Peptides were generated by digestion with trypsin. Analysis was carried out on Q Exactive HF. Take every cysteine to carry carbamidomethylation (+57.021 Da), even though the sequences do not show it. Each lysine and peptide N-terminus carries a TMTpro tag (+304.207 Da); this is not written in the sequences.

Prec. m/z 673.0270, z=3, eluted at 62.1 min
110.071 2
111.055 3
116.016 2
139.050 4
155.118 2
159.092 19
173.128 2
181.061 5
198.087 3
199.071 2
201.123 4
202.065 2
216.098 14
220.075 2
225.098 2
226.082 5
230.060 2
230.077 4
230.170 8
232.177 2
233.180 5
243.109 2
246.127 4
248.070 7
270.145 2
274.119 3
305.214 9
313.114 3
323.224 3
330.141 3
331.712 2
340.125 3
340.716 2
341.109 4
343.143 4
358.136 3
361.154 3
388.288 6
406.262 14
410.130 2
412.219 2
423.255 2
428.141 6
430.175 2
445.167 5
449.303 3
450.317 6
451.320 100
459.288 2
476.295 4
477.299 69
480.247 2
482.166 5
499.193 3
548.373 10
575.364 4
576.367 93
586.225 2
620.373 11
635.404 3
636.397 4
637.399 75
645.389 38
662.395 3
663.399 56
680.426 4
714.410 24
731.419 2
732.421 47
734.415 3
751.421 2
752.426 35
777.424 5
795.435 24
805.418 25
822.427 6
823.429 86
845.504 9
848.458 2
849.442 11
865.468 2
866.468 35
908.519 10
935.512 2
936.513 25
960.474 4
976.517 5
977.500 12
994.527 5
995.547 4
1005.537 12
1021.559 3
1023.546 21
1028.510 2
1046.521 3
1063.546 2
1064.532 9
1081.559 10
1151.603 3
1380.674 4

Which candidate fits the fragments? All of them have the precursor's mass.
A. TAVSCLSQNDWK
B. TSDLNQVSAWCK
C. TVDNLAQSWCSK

TAVSCLSQNDWK, candidate A.

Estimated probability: 99%
Fragment matches:
imm W 159.092
int(LS-CO) 173.128
int(SQ-H2O) 198.087
int(LS) 201.123
int(SQ) 216.098
int(SC-CO) 220.075
int(SC-H2O) 230.060
int(ND) 230.077
int(QN) 243.109
int(CL-CO) 246.127
int(SC) 248.070
int(CL) 274.119
whole tag 305.214
int(SQN) 330.141
int(SCL-H2O) 343.143
int(QND) 358.136
int(SCL) 361.154
b1 406.262
int(SQND) 445.167
a2 449.303
y1 451.320
b2-H2O 459.288
b2 477.299
a3 548.373
b3 576.367
y2-NH3 620.373
a4 635.404
y2 637.399
b4-H2O 645.389
b4 663.399
y3-H2O 734.415
y3 752.426
a5 795.435
b5-H2O 805.418
b5 823.429
y4-H2O 848.458
y4-NH3 849.442
y4 866.468
a6 908.519
b6 936.513
y5-H2O 976.517
y5-NH3 977.500
y5 994.527
a7 995.547
b7-H2O 1005.537
b7 1023.546
y6-H2O 1063.546
y6-NH3 1064.532
y6 1081.559
b8 1151.603
b10 1380.674